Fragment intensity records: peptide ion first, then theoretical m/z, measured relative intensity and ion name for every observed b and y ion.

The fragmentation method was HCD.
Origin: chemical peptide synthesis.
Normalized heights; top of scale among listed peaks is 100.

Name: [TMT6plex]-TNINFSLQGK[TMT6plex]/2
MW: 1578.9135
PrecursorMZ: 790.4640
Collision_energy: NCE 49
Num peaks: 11
331.218 65 b1+
376.276 15 y1+
433.297 29 y2+
445.261 100 b2+
558.345 30 b3+
561.356 13 y3+
672.388 45 b4+
674.440 3 y4+
761.472 6 y5+
819.456 10 b5+
906.488 8 b6+

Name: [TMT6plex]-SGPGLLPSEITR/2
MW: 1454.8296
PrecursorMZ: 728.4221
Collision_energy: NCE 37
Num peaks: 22
175.119 46 y1+
276.167 8 y2+
317.202 39 b1+
374.224 29 b2+
389.251 26 y3+
471.276 2 b3+
518.293 3 y4+
528.298 21 b4+
605.325 3 y5+
641.382 78 b5+
702.378 46 y6+
754.466 100 b6+
815.462 19 y7+
851.519 1 b7+
928.546 7 y8+
938.551 8 b8+
985.568 8 y9+
1067.593 28 b9+
1082.620 32 y10+
1139.642 40 y11+
1180.677 6 b10+
1281.725 14 b11+

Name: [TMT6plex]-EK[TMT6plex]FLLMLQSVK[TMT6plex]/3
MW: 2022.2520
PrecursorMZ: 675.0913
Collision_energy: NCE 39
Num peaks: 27
345.721 1 y4++
358.739 4 b2++
359.213 4 b1+
376.276 40 y1+
432.273 23 b3++
475.344 22 y2+
488.815 66 b4++
545.357 100 b5++
562.376 50 y3+
610.878 77 b6++
667.420 30 b7++
690.435 34 y4+
716.471 3 b2+
731.449 18 b8++
774.965 7 b9++
803.519 19 y5+
824.499 2 b10++
833.031 3 y10++
863.539 3 b3+
934.559 29 y6+
976.623 6 b4+
1047.643 5 y7+
1089.707 6 b5+
1160.727 1 y8+
1220.748 4 b6+
1307.796 1 y9+
1333.832 1 b7+

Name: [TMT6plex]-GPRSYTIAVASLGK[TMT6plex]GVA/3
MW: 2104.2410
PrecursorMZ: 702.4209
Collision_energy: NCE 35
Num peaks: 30
189.123 1 y2+
270.676 3 b3++
287.192 2 b1+
314.192 3 b4++
387.258 4 y6++
395.724 2 b5++
430.774 1 y7++
446.248 11 b6++
502.790 27 b7++
538.309 100 b8++
587.843 73 b9++
603.403 10 y4+
623.361 60 b10++
660.424 66 y5+
666.877 36 b11++
723.419 4 b12++
751.930 5 b13++
773.508 18 y6+
860.540 31 y7+
891.489 3 b6+
930.559 3 b14++
931.577 26 y8+
959.070 1 b15++
1004.573 4 b7+
1030.646 6 y9+
1075.610 15 b8+
1101.683 4 y10+
1174.678 5 b9+
1245.715 4 b10+
1332.747 3 b11+

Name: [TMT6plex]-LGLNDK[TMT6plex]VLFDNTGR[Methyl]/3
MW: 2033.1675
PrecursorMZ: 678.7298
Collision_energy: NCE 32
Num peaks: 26
189.135 19 y1+
246.156 3 y2+
343.254 19 b1+
347.204 2 y3+
400.276 5 b2+
461.247 56 y4+
513.360 5 b3+
550.347 20 b6++
576.274 6 y5+
599.882 31 b7++
627.403 4 b4+
646.880 100 y9++
656.424 31 b8++
704.393 4 y10++
723.342 10 y6+
729.958 9 b9++
742.430 41 b5+
761.415 5 y11++
787.471 48 b10++
817.957 3 y12++
836.426 10 y7+
844.493 6 b11++
846.468 19 y13++
895.017 5 b12++
923.527 10 b13++
935.495 4 y8+